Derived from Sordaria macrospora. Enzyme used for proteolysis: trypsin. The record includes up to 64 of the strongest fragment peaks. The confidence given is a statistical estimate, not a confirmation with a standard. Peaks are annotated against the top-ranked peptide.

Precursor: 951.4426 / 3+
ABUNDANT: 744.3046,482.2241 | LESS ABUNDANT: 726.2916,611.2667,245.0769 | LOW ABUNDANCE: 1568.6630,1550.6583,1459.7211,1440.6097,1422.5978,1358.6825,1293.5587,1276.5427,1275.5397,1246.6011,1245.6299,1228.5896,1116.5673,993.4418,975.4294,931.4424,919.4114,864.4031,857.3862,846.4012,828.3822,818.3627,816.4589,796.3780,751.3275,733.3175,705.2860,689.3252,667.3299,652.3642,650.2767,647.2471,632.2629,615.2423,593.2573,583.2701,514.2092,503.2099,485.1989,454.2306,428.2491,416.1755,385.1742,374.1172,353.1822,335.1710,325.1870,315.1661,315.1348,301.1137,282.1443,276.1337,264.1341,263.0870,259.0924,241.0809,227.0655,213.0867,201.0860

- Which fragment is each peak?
  201.0860 → internal AE
241.0809 → internal EE-18
245.0769 → y2-18
259.0924 → internal EE
263.0870 → y2
264.1341 → internal PPS-18
276.1337 → internal FQ
282.1443 → internal PPS
301.1137 → internal NDA
315.1348 → b3
315.1661 → internal LSN
325.1870 → internal NLP
353.1822 → internal PPSA
374.1172 → y3-18
416.1755 → b4
428.2491 → internal ILSN
482.2241 → internal PPSAE
485.1989 → b5-18
503.2099 → b5
514.2092 → internal PSAEE
611.2667 → internal PPSAEE
632.2629 → b6-18
647.2471 → y6
650.2767 → b6
726.2916 → y7-18
733.3175 → b7-18
744.3046 → y7
751.3275 → b7
846.4012 → b8-18
857.3862 → y8
864.4031 → b8
975.4294 → b9-18
993.4418 → b9
1275.5397 → b12-18
1276.5427 → b12-17
1293.5587 → b12
1422.5978 → b13-18
1440.6097 → b13
1550.6583 → b14-18
1568.6630 → b14

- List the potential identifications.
  GQETSFTLENDAFQILSNLPPSAEED
Confidence: 99%

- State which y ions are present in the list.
  y2, y6, y7 and y8.

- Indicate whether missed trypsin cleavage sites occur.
  There are none.